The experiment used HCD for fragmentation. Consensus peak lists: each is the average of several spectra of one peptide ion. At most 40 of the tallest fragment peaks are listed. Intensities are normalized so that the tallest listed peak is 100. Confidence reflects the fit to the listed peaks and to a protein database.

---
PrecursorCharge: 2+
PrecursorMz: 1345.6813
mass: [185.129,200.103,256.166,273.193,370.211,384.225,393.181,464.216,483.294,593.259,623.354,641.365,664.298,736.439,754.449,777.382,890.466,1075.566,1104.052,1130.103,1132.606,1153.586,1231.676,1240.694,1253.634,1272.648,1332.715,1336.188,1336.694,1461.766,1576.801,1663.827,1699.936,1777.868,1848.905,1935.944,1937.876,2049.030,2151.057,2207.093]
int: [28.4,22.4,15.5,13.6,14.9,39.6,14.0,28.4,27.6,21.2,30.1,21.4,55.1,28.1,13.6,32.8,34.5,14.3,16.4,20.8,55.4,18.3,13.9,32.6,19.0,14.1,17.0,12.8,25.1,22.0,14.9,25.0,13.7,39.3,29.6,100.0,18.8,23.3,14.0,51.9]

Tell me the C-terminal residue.
Lysine [K].

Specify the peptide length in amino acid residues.
The peptide has 26 residues.

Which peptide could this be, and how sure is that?
AIAQVGTISANSDETVGK(cm)LIAEAMDK (99%)

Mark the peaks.
y3+ at 393.181; y4+ at 464.216; y5+ at 593.259; y6+ at 664.298; y7+ at 777.382; y8+ at 890.466; y20+ at 2151.057; y24++ at 1253.634; b2+ at 185.129; b3+ at 256.166; b4+ at 384.225; b5+ at 483.294; b7+ at 641.365; b8+ at 754.449; b7-H2O+ at 623.354; b8-H2O+ at 736.439; prec-H2O++ at 1336.694; internal AQ at 200.103

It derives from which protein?
Chaperonin GroEL (groEL, P0A6F5), residues 143 to 168.